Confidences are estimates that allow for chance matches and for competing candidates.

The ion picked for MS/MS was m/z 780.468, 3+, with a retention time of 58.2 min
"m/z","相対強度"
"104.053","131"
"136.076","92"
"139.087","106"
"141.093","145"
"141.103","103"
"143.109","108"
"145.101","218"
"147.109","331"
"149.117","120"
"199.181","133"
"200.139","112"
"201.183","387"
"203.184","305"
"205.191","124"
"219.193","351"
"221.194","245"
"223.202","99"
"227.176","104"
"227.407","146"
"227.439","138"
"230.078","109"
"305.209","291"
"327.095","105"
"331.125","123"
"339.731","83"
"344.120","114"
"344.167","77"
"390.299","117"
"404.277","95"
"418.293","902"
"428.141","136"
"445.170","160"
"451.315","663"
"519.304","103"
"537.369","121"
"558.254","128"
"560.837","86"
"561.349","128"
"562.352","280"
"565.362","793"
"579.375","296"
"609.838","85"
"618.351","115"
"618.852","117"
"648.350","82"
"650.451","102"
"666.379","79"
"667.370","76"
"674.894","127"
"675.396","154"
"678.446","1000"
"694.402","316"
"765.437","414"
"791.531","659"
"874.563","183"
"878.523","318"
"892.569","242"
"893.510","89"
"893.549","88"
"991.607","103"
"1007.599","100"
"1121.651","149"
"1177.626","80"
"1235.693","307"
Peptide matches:
1) [iTRAQ8plex]-IFLLTN[Deamidated]NNLLLADQK[iTRAQ8plex] [moderate]
2) [iTRAQ8plex]-IFLLTNN[Deamidated]NLLLADQK[iTRAQ8plex] [very low]
Precursor neutral mass: 2338.382 Da
Ion assignments (first sequence): 451.32 (y1); 579.38 (y2); 694.40 (y3); 765.44 (y4); 878.52 (y5); 991.61 (y6); 418.29 (b1); 565.36 (b2); 678.45 (b3); 791.53 (b4); 892.57 (b5); 1007.60 (b6); 1121.65 (b7); 1235.69 (b8); 562.35 (y2-NH3); 874.56 (b5-H2O); 390.30 (a1); 537.37 (a2); 650.45 (a3); 199.18 (internal LL-CO); 227.18 (internal LL); 230.08 (internal N[Deamidated]N); 331.13 (internal TN[Deamidated]N); 344.12 (internal N[Deamidated]NN); 305.21 (tag ion)

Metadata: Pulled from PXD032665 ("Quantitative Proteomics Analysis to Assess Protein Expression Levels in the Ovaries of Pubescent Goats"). Species of origin: Capra hircus. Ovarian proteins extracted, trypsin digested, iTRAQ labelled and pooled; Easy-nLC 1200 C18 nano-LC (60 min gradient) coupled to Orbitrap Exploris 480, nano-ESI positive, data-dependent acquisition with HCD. Experimental condition: strain: Anhui white goat; material: ovary; itraq mix: prepubertal and pubertal ovaries. Peptides were generated by digestion with trypsin.